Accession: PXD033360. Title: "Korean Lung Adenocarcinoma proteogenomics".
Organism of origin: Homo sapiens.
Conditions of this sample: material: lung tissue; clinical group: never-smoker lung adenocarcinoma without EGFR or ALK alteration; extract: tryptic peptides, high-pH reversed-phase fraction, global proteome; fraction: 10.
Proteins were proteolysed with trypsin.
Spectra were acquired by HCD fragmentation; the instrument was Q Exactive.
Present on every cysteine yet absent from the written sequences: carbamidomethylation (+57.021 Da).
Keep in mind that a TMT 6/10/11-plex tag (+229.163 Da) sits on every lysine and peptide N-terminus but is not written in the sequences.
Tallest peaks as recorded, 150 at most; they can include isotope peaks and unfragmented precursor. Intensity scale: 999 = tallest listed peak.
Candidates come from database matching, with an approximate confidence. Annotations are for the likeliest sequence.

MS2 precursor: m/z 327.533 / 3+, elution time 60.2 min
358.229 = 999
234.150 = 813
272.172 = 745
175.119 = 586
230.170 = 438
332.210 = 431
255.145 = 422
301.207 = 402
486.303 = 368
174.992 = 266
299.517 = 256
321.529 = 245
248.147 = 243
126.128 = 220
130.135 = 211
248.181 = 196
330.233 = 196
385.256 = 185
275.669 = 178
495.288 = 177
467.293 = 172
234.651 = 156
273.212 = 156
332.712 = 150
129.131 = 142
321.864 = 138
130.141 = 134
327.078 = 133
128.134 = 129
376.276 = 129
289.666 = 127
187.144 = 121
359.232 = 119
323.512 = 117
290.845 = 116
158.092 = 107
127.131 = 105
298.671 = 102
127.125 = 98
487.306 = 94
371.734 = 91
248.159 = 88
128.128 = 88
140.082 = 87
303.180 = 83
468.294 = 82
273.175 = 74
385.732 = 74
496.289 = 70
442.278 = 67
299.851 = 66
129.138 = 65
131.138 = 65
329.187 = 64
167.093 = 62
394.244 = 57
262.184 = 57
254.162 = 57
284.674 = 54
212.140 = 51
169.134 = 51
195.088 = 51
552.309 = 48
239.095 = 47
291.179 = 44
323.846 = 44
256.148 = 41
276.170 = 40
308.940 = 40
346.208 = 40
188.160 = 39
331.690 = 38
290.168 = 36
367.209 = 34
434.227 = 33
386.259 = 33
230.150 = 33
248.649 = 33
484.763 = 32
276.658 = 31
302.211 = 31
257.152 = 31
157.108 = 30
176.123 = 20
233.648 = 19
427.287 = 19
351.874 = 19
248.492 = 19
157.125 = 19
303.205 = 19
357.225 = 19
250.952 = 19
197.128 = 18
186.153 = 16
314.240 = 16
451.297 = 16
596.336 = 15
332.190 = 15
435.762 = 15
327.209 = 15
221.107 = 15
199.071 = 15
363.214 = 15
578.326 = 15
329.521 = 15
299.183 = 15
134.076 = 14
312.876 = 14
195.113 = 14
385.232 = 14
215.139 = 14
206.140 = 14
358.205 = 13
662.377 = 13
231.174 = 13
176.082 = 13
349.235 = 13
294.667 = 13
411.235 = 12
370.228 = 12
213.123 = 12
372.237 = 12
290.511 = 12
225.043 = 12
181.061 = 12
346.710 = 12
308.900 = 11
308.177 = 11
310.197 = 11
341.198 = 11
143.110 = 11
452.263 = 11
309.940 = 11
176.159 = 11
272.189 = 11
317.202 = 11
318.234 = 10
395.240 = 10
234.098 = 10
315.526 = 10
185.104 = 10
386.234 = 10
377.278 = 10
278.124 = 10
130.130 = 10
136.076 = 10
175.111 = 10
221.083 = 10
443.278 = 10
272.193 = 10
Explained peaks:
mz,ion
175.119,y1
272.172,y2
385.256,y3
486.303,y4
301.207,b1
358.229,b2
495.288,b3
248.147,b3++
596.336,b4
298.671,b4++
157.108,y1-H2O
158.092,y1-NH3
254.162,y2-H2O
255.145,y2-NH3
468.294,y4-H2O
303.180,y5-H2O++
662.377,y6-H2O
331.690,y6-H2O++
578.326,b4-H2O
289.666,b4-H2O++
346.208,b5-H2O++
273.212,a1
330.233,a2
467.293,a3
321.529,prec-H2O+++
167.093,int. GH-CO
187.144,int. TI-CO
195.088,int. GH
197.128,int. TI-H2O
215.139,int. TI
230.170,whole tag
126.128,tag reporter
127.125,tag reporter
127.131,tag reporter
128.128,tag reporter
128.134,tag reporter
129.131,tag reporter
129.138,tag reporter
130.130,tag reporter
130.135,tag reporter
130.141,tag reporter
131.138,tag reporter
176.123,y1 M+1
231.174,whole tag M+1
256.148,y2-NH3 M+1
273.175,y2 M+1
290.168,b4-H2O++ M+1
302.211,b1 M+1
321.864,prec-H2O+++ M+1
332.190,y6-H2O++ M+1
346.710,b5-H2O++ M+1
359.232,b2 M+1
386.259,y3 M+1
487.306,y4 M+1
496.289,b3 M+1
Top hit: AGHTIPR
Conf.: likely
Other possibilities: AGHTLPR, unlikely
Leucine and isoleucine cannot be told apart here.
Observed mass: 979.577 Da